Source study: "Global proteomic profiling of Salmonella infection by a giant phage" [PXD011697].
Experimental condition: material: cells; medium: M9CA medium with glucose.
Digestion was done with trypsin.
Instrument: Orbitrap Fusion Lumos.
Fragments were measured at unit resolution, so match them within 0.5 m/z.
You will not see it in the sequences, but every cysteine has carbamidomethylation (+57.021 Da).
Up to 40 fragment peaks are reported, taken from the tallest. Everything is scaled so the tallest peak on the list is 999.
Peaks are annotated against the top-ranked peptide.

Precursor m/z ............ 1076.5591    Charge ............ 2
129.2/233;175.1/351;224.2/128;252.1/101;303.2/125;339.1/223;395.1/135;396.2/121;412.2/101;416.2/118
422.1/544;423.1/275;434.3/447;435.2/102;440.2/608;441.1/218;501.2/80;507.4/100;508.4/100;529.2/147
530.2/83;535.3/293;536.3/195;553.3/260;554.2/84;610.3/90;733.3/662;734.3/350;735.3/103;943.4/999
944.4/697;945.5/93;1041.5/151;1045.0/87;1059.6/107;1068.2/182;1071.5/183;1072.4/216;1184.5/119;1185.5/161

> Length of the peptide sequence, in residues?
Residue count: 19.

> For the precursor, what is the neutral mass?
M = (m/z − 1.00728) × 2 = 2151.104 Da.

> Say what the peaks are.
y(1) (175.1) | y(2) (303.2) | y(3) (434.3) | y(6) (733.3) | y(8) (943.4) | y(9) (1071.5) | y(10) (1184.5) | b(3) (339.1) | b(4) (440.2) | b(5) (553.3) | b(6) (610.3) | y(3)-H2O (416.2) | b(4)-H2O (422.1) | b(5)-H2O (535.3) | a(4) (412.2) | y(3) 13C (435.2) | b(4) 13C (441.1) | b(5) 13C (554.2) | y(6) 13C (734.3) | y(8) 13C (944.4)

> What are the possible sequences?
(pyro)-QLNTLGQDDIKPIPSDMKR (prob. 99%)

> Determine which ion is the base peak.
mz=943.4; ion=y(8); description=the last 8 residues (PIPSDMKR), charge 1+

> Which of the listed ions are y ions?
y1, y2, y3, y6, y8, y9 and y10.

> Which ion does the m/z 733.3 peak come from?
The peak at m/z 733.3 is y(6): the last 6 residues (PSDMKR), charge 1+.

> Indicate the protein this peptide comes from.
Uncharacterized protein (SPN3US_0254, G5DEZ7), residues 3 to 21.